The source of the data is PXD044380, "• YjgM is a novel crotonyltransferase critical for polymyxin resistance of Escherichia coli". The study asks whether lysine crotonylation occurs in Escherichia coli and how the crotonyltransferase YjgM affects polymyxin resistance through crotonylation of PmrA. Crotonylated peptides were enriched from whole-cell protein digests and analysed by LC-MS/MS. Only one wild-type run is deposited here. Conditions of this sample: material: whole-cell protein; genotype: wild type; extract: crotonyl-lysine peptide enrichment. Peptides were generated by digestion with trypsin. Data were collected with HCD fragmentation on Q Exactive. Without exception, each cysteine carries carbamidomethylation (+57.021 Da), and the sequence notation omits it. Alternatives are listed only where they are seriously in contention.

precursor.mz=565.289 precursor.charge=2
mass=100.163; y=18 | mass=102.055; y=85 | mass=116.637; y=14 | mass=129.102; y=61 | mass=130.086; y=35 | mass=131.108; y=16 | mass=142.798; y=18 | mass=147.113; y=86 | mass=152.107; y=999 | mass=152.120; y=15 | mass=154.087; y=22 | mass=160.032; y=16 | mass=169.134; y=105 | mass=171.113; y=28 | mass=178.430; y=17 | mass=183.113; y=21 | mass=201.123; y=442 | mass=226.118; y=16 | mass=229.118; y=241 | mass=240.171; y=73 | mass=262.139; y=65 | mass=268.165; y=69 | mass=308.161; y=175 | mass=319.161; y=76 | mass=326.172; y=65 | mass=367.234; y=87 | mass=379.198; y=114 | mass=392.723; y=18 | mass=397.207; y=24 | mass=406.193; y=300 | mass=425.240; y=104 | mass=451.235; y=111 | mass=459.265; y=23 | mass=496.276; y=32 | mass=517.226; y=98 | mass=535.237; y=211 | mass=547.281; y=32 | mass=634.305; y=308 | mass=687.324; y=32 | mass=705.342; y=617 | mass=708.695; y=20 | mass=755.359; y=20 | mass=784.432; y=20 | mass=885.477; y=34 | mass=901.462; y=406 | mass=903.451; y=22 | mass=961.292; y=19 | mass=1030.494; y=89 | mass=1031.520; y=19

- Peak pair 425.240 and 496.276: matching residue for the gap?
  The gap comes to 71.036. The residue that fits is alanine (A), residue mass 71.037.

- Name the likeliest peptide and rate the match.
  VEK[Crotonyl]AVESGDK, secure

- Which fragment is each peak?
  - 147.113: y1
- 262.139: y2
- 319.161: y3
- 406.193: y4
- 535.237: y5
- 634.305: y6
- 705.342: y7
- 901.462: y8
- 451.235: y8^2
- 229.118: b2
- 425.240: b3
- 496.276: b4
- 129.102: y1-18
- 130.086: y1-17
- 517.226: y5-18
- 687.324: y7-18
- 397.207: b7-18^2
- 201.123: a2
- 171.113: internal AV
- 240.171: internal K[Crotonyl]A-28
- 268.165: internal K[Crotonyl]A
- 308.161: internal EK[Crotonyl]-18
- 326.172: internal EK[Crotonyl]
- 367.234: internal K[Crotonyl]AV
- 102.055: imm E

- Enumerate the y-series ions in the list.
  y1, y2, y3, y4, y5, y6, y7 and y8.

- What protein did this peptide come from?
  Small ribosomal subunit protein uS19 (rpsS, P0A7U5), residues 19 to 28.